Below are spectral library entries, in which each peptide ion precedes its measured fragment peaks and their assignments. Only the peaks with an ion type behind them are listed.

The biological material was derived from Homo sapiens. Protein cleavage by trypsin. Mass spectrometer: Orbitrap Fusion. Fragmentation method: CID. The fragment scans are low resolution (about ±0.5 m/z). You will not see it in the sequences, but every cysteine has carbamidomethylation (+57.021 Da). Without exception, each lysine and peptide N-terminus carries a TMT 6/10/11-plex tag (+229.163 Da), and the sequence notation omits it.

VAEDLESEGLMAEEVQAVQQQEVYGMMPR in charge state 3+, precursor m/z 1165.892
403.3 509 y3
534.4 116 y4
591.4 660 y5
592.3 204 y5 M+1
754.3 529 y6
755.3 322 y6 M+1
853.4 201 y7
973.6 110 b7
982.4 129 y8
1016.4 999 b17^2
1065.6 180 b18^2
1084.7 64 b8-H2O
1102.6 144 b8
1103.6 105 b8 M+1
1110.7 231 y9
1111.5 125 y9 M+1
1193.9 256 b20^2
1238.5 137 y10
1248.9 64 b21-H2O^2
1257.8 104 b21^2
1272.7 233 b10
1273.6 128 b10 M+1
1322.5 104 b22^2
1349.7 90 y11-NH3
1350.6 80 y11-NH3 M+1
1366.7 260 y11
1367.7 212 y11 M+1
1372.0 469 b23^2
1403.8 351 b11
1404.9 276 b11 M+1
1453.5 525 b24^2
1465.8 130 y12
1474.8 109 b12
1603.8 131 b13
1604.7 131 b13 M+1
1832.0 172 b15
1832.9 93 b15 M+1
Certainty: 99%

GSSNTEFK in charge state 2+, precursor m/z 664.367
287.2 48 b1
346.2 55 a2
374.3 46 b2
376.3 275 y1
433.4 99 a3
461.3 50 b3
523.4 426 y2
524.4 83 y2 M+1
575.4 131 b4
576.3 44 b4 M+1
652.2 125 y3
655.6 999 precursor-H2O^2
676.5 59 b5
753.4 74 y4
805.4 482 b6
806.4 134 b6 M+1
867.4 80 y5
936.6 44 y6-H2O
952.5 85 b7
1041.6 91 y7
Certainty: 99%